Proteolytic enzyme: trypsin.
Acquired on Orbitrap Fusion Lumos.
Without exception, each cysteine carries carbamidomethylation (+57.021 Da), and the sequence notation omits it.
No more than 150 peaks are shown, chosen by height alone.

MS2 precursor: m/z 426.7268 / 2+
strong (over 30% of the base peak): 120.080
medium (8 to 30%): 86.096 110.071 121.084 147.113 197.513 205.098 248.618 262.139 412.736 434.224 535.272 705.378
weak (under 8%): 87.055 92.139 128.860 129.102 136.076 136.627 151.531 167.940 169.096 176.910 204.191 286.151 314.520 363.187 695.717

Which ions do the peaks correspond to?
86.096 Imm-L/I | 120.080 Imm-F | 121.084 Imm-F iso1 | 129.102 y1-H2O | 147.113 y1 | 205.098 b2 | 262.139 y2 | 363.187 y3 | 434.224 y4 | 535.272 y5 | 705.378 y7

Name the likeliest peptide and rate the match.
FGLTATDK
Match confidence: secure, 99%

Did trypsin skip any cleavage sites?
None were missed.

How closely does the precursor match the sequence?
Error +0.2 ppm vs. calculated m/z 426.7267.

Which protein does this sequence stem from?
TonB-dependent receptor (PIOMA14_I_0004, A0A0S3UG54), residues 364 to 371 (shared; other genes: 11).